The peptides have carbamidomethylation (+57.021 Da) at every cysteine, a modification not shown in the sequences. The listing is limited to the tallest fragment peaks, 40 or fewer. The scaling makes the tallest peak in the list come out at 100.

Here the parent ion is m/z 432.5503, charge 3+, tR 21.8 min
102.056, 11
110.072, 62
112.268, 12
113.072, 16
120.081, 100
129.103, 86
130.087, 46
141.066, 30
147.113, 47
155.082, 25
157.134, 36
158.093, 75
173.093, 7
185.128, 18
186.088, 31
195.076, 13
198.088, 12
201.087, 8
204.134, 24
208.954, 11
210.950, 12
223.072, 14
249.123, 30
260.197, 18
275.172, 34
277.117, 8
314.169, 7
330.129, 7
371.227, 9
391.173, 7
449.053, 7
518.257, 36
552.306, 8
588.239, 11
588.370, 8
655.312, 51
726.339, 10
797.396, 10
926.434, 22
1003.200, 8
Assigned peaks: 102.056 E immonium, 110.072 H immonium, 129.103 y1-H2O, 130.087 y1-NH3, 147.113 y1, 157.134 internal AI-CO, 158.093 a2, 173.093 internal EA-CO, 185.128 internal AI, 186.088 b2, 201.087 internal EA, 204.134 y2, 275.172 y3, 314.169 internal AIE, 518.257 y6, 655.312 y7, 797.396 y9, 926.434 y10
Hits:
1. NAAIEAAHAGDAGK | 0.99
Mods: none
Molecular formula: C53H86N18O20
Share of listed intensity explained: 62%
Neutral mass: 1294.629 Da
Termini: one end was not made by the enzyme

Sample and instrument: Sample conditions: organism: Treponema pedis; material: cell pellet. The digest was prepared with trypsin. MS/MS acquired on Q Exactive.